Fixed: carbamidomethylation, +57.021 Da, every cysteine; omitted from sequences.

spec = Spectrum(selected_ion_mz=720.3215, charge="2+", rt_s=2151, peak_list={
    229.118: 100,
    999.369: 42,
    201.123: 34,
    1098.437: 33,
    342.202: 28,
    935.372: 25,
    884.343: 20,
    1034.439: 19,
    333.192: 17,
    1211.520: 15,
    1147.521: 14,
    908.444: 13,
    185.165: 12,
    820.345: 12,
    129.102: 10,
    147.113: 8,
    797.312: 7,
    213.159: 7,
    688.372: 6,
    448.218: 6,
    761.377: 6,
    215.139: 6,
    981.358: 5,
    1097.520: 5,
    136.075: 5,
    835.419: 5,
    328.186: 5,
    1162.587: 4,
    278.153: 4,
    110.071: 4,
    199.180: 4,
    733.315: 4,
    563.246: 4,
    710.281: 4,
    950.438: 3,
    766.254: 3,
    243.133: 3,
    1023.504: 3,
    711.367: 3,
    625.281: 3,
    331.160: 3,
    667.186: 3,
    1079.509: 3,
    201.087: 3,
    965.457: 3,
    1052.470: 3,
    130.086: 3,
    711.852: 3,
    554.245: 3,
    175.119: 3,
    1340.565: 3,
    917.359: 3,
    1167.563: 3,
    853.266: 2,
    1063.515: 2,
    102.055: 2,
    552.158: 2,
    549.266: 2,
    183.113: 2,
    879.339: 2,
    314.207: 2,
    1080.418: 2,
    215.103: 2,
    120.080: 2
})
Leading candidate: VEIVDSSM(ox)DDWK
Match confidence: 99%
Modified residues: oxidation on M8
Formula: C61H94N14O24S
Precursor error: -0.1 ppm
Bonds covered: 11 of 11
Order taken from the database: none
Explained peaks:
m/z 102.055: imm(E)
m/z 129.102: y1-18
m/z 130.086: y1-17
m/z 147.113: y1
m/z 185.165: internal-IV-28
m/z 201.123: a2
m/z 213.159: internal-IV
m/z 215.103: internal-VD
m/z 215.139: internal-EI-28
m/z 229.118: b2
m/z 243.133: internal-EI
m/z 314.207: a3
m/z 328.186: internal-IVD
m/z 333.192: y2
m/z 342.202: b3
m/z 448.218: y3
m/z 563.246: y4
m/z 710.281: y5
m/z 733.315: y6-64
m/z 797.312: y6
m/z 820.345: y7-64
m/z 884.343: y7
m/z 935.372: y8-64
m/z 981.358: y8-18
m/z 999.369: y8
m/z 1034.439: y9-64
m/z 1098.437: y9
m/z 1147.521: y10-64
m/z 1211.520: y10
m/z 1340.565: y11
Probably mixed in: HKVPTDMVSIGCPIAYDEK, 3+, precursor 720.69. Ions: y4 554.245, y5 625.281, y7 835.419, y9 1052.470

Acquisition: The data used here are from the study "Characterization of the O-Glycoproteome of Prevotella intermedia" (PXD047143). The specimen is from Prevotella intermedia ATCC 25611 = DSM 20706. Prevotella intermedia was fractionated into membrane, soluble, detergent-extracted inner membrane and outer membrane vesicle samples to characterise its O-glycoproteome. Some membrane and vesicle samples were partially deglycosylated with trifluoromethanesulfonic acid. Proteins were separated by SDS-PAGE into 12 gel segments, digested and analysed by LC-MS/MS. The sample was digested using trypsin. The spectra were recorded on Orbitrap Fusion Lumos.